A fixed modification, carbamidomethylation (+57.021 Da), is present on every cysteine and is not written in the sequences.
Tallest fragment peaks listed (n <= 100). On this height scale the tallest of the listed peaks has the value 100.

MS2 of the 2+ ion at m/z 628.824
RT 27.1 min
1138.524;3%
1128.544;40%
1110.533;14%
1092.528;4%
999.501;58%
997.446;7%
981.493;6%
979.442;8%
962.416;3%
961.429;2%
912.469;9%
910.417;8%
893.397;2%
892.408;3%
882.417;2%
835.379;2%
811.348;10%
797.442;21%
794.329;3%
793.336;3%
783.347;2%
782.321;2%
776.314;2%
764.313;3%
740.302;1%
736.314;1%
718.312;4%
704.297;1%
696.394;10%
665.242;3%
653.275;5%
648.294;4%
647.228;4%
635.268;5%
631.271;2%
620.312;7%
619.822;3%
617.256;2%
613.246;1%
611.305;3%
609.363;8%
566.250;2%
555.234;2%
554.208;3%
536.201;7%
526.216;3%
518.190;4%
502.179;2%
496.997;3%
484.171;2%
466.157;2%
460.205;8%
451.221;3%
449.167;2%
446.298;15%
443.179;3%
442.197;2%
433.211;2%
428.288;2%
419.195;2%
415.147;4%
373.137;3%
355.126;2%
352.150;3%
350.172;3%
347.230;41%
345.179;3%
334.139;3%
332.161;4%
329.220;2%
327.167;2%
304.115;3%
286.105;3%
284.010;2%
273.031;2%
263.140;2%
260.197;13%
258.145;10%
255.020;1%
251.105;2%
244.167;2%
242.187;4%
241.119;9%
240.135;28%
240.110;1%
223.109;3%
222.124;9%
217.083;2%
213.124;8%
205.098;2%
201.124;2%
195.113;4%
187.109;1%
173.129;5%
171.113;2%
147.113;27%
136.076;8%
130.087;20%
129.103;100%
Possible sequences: {"KESDTSYVSLK": 0.99}
Modified residues: none | Elemental formula: C54H89N13O21 | Calculated monoisotopic mass: 1255.6296 Da | Explained intensity: 81% | Backbone bonds with an ion: 10 of 10 | Source protein: C-reactive protein (CRP, P02741) | Position in protein: 31-41 | Protein's organism: Homo sapiens | Measured neutral mass: 1255.633 Da | Residues the ladder does not order: none
Annotated peaks:
ion	m/z
y1-18	129.103
y1-17	130.087
imm. Y	136.076
y1	147.113
int(SL-28)	173.129
int(VS)	187.109
int(SL)	201.124
int(ES)	217.083
int(SY-28)	223.109
b2-18	240.135
b2-17	241.119
y2-18	242.187
int(SY)	251.105
b2	258.145
y2	260.197
int(YV)	263.140
int(SDT-18)	286.105
int(SDT)	304.115
b3-18	327.167
y3-18	329.220
int(SYV-18)	332.161
int(TSY-18)	334.139
b3	345.179
y3	347.230
int(SYV)	350.172
int(TSY)	352.150
y4-18	428.288
b4-18	442.197
b4-17	443.179
y4	446.298
int(TSYV)	451.221
b4	460.205
y5	609.363
precursor-18^2	619.822
precursor-17^2	620.312
y6	696.394
b7-18	793.336
b7-17	794.329
y7	797.442
b7	811.348
a8	882.417
b8-18	892.408
b8-17	893.397
b8	910.417
y8	912.469
b9-18	979.442
y9-18	981.493
b9	997.446
y9	999.501
b10-18	1092.528
b10	1110.533
y10	1128.544

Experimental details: The sample comes from Homo sapiens. Fragmentation | HCD.